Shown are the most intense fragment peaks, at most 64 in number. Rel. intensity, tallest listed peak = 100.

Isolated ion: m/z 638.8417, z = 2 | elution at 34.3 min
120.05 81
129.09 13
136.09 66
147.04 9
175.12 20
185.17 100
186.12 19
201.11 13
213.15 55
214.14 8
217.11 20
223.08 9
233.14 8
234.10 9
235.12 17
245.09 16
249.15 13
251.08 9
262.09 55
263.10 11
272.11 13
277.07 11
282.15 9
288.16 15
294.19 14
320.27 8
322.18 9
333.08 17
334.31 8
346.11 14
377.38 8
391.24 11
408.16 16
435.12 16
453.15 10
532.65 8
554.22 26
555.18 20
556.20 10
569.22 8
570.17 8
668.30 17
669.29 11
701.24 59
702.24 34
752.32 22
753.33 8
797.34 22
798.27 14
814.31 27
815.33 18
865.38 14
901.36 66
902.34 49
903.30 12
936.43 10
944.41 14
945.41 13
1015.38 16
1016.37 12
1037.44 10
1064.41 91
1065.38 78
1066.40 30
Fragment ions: 175.12 y1 +R | 322.18 y2 +F | 453.15 y3 +M | 554.22 y4 +T | 701.24 y5 +F | 814.31 y6 +L | 901.36 y7 +S | 1064.41 y8 +Y | 532.65 y8++ | 213.15 b2 +VL | 797.34 y6-NH3 | 185.17 a2 | 435.12 y3-H2O or a4 | 120.05 imm(F) | 136.09 imm(Y) | 702.24 y5 iso1 | 798.27 y6-NH3 iso1 | 815.33 y6 iso1 | 1065.38 y8 iso1
Likeliest peptide: VLYSLFTMFR
Probability correct: 99%
Alternative assignments: none
Formula: C62H93N13O14S; Calculated mass: 1275.6686 Da; Bond coverage: 8 of 9; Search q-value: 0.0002; Protein match: GH23568p (parvin, Q9VWD0); Taxon: Drosophila melanogaster; Precursor neutral mass: 1275.669 Da; Order not shown by the fragments: V1-L2

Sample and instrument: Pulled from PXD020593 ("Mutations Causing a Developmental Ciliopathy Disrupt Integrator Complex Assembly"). Species in the dataset: Drosophila melanogaster and Homo sapiens. The sample: strain: S2. Digestion protease: trypsin. Analysis was carried out on Orbitrap Fusion. Fragment m/z values are accurate only to about 0.5.